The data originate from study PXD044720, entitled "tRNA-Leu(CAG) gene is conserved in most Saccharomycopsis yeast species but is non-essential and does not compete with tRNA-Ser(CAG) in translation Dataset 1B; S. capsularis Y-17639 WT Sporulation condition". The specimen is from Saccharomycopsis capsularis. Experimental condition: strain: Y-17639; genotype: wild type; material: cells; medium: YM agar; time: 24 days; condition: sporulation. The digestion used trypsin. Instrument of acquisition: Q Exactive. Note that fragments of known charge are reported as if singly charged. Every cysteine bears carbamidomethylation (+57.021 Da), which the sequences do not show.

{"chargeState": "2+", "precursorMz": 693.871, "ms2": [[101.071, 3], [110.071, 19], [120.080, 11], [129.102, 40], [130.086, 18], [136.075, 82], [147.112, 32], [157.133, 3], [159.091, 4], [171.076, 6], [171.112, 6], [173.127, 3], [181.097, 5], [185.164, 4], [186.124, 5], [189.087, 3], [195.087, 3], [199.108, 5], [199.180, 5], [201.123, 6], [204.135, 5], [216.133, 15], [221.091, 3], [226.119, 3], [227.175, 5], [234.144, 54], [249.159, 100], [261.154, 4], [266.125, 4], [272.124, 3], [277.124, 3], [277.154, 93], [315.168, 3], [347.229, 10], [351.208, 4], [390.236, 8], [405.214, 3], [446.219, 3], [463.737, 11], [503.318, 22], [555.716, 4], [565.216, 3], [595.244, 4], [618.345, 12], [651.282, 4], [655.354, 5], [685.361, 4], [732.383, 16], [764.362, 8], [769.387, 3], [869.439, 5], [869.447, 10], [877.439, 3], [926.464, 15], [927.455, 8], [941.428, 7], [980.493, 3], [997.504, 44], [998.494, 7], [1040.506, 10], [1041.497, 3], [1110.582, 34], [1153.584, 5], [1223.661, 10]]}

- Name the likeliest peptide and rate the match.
  #1 YIVAGHQDGVISK (99%)

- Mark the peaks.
  immonium Q	101.07
immonium H	110.07
y1-H2O	129.10
y1-NH3	130.09
immonium Y	136.08
y1	147.11
internal VA	171.11
internal IS-CO	173.13
internal GH	195.09
internal IS	201.12
y2-H2O	216.13
y2	234.14
a2	249.16
internal HQ	266.13
internal DGV	272.12
b2	277.15
y3	347.23
y5	503.32
y6	618.35
precursor-NH3++	685.36
b7	769.39
b10	1040.51
y11	1110.58
b11	1153.58
y12	1223.66

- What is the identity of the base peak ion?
  The ion observed at m/z 249.159 is a2. It represents the first 2 residues (YI), charge 1+, minus CO.